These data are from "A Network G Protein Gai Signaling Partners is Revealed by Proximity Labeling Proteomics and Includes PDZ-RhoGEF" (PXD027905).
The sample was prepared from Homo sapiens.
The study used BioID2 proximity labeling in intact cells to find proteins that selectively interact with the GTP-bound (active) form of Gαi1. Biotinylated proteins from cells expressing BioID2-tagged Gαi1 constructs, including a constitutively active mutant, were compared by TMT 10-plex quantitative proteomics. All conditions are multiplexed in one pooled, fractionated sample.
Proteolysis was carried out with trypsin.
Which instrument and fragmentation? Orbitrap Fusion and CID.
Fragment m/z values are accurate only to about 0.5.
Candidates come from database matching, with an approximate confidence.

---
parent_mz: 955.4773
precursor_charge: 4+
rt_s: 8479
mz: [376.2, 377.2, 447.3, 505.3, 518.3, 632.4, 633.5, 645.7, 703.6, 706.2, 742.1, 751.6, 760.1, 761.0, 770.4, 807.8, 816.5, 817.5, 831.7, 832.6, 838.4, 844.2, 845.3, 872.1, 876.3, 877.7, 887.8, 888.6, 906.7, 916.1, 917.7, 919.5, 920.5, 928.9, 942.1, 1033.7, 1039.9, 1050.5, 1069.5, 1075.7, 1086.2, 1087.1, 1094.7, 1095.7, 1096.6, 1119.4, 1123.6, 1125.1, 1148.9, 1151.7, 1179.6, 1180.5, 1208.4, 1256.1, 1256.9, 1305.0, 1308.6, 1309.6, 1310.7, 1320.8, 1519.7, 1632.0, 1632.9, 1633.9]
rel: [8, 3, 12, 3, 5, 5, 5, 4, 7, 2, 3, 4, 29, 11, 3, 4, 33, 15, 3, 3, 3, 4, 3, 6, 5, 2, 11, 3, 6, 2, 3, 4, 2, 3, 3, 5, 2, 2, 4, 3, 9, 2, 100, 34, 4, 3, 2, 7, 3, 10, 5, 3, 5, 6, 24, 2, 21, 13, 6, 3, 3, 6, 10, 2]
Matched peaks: 376.2 is y_1+; 447.3 is y_2+; 518.3 is y_3+; 632.4 is y_4+; 770.4 is y_13++; 887.8 is y_15++; 1094.7 is y_19++; 1256.1 is y_22++; 1320.8 is y_23++; 505.3 is b_2+; 1050.5 is b_8+; 1179.6 is b_9+; 1308.6 is b_10+; 760.1 is b_12++; 816.5 is b_13++; 1180.5 is b_9+ M+1; 1309.6 is b_10+ M+1
Best match: [TMT6plex]-QFQGTDSGEEPLLPTSESFGGNVFFSAQNAAK[TMT6plex] - 0.99
Elemental formula: C164[13C]8H258N40[15N]2O56 | Calculated mass: 3817.8841 Da | Cleavages seen: 12 of 31 | Organism: Homo sapiens | Order not fixed by the main ion series: Q1-F2, Q3-G8, P11-L12, P14-E17, S18-F19, G20-Q28